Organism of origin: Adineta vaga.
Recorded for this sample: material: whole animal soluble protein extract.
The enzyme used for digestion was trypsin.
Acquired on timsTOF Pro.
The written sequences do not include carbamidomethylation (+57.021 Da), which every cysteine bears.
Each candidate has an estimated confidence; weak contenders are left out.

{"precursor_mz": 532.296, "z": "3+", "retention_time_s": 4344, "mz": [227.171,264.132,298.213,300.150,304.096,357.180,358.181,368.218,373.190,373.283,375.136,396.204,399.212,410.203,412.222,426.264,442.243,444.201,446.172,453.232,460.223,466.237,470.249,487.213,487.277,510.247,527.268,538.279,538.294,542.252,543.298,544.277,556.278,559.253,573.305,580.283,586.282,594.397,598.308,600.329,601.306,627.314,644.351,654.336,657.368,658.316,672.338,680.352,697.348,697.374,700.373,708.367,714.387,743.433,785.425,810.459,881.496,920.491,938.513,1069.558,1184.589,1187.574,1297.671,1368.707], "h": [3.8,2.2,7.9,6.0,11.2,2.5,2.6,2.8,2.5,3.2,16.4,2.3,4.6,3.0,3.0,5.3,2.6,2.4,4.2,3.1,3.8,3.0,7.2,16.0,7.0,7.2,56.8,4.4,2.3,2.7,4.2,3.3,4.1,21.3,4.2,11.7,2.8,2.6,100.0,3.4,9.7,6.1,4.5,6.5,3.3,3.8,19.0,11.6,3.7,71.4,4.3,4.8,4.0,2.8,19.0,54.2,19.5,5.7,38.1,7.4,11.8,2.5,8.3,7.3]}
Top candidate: LIALDMGALVAGASHR
Confidence: very strong
Modifications: none
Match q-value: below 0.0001
Neutral mass: 1593.866 Da
Stretches of unproven order: S14-R16
Ion assignments: 298.21 -> b_3, 304.10 -> int. DMG, 373.19 -> int. MGAL, 375.14 -> int. DMGA, 399.21 -> y_3, 470.25 -> y_4, 510.25 -> y_5-NH3, 527.27 -> y_5, 598.31 -> y_6, 657.37 -> b_6, 680.35 -> y_7-NH3, 697.37 -> y_7, 714.39 -> b_7, 785.43 -> b_8, 810.46 -> y_8, 881.50 -> y_9, 938.51 -> y_10, 1069.56 -> y_11, 1184.59 -> y_12, 1297.67 -> y_13, 1368.71 -> y_14